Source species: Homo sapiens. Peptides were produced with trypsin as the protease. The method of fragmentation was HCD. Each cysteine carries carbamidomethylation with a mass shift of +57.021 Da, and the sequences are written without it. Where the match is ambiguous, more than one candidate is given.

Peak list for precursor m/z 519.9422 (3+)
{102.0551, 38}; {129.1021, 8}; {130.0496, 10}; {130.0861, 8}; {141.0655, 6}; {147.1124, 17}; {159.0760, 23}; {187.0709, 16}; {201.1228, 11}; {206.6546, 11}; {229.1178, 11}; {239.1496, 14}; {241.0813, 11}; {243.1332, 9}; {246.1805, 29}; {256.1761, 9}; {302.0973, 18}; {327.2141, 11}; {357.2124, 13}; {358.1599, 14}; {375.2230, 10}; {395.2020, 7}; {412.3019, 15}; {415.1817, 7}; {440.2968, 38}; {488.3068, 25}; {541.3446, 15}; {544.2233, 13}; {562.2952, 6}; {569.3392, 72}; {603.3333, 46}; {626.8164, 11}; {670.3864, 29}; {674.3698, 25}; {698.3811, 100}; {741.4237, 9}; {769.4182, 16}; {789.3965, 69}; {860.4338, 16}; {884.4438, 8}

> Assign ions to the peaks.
[(147.11, "y_1 +K"), (246.18, "y_2 +V"), (375.22, "y_3 +E"), (488.31, "y_4 +L"), (603.33, "y_5 +D"), (674.37, "y_6 +A"), (789.40, "y_7 +N[+0.9840]"), (395.20, "y_7++"), (860.43, "y_8 +A"), (256.18, "b_2 +VR"), (327.21, "b_3 +A"), (440.30, "b_4 +L"), (569.34, "b_5 +E"), (698.38, "b_6 +E"), (769.42, "b_7 +A"), (884.44, "b_8 +N[+0.9840]"), (129.10, "y_1-H2O"), (130.09, "y_1-NH3"), (357.21, "y_3-H2O"), (239.15, "b_2-NH3"), (412.30, "a_4"), (541.34, "a_5"), (670.39, "a_6"), (741.42, "a_7"), (159.08, "int. AN[+0.9840]-CO"), (187.07, "int. AN[+0.9840]"), (201.12, "int. DL-CO"), (229.12, "int. DL"), (243.13, "int. LE"), (302.10, "int. N[+0.9840]AD"), (358.16, "int. DLE"), (415.18, "int. N[+0.9840]ADL"), (102.06, "imm E")]

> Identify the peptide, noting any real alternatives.
VRALEEAN[+0.9840]ADLEVK [0.99]

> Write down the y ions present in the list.
y1, y2, y3, y4, y5, y6, y7 and y8.

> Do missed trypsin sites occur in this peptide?
Missed cleavage count: 1; located after R2.